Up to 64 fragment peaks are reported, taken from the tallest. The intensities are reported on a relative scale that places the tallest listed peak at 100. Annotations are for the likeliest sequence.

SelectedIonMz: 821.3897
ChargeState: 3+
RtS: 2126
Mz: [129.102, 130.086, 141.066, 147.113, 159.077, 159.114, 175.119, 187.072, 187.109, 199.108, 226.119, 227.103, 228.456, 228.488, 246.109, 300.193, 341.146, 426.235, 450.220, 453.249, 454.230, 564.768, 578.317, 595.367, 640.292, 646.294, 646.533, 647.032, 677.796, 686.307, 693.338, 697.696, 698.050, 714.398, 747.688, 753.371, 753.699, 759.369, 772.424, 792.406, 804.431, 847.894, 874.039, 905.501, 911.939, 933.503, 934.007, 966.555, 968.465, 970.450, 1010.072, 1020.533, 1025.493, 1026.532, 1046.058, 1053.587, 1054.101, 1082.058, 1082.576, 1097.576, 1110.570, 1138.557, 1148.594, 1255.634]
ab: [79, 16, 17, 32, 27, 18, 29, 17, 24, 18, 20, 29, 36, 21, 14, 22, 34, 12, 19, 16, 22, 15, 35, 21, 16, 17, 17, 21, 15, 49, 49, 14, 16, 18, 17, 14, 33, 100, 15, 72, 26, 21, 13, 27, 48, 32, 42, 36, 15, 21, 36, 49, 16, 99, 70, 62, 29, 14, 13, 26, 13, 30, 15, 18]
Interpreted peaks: 129.102 [y(1)-H2O]; 130.086 [y(1)-NH3]; 147.113 [y(1)]; 159.077 [a(2)]; 187.072 [b(2)]; 341.146 [internal-PEN]; 450.220 [y(4)]; 453.249 [y(8)(2+)]; 454.230 [internal-PENI]; 578.317 [y(5)]; 640.292 [b(6)]; 693.338 [y(6)]; 759.369 [y(21)(3+)]; 792.406 [y(7)]; 847.894 [y(16)(2+)]; 905.501 [y(8)]; 911.939 [y(17)(2+)]; 968.465 [y(18)(2+)]; 1020.533 [y(9)]; 1025.493 [y(19)(2+)]; 1138.557 [y(21)(2+)]; 1148.594 [y(10)]
Candidates, best first:
#1 ADPENIKSEGDGTQDIVDKSSEK 0.99
Elemental formula: C100H164N28O44; Theoretical neutral mass: 2461.1456 Da; Error: +0.7 ppm; Matched intensity: 41%; Bond coverage: 13 of 22; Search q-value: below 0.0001; Organism: Homo sapiens

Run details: The sample was sourced from Homo sapiens. The sample: strain: HEK-293T; material: nuclear extract; extract: mNeonGreen-Trap immunoprecipitation. Proteins were cut into peptides with trypsin. Setup: Orbitrap Exploris 480, HCD.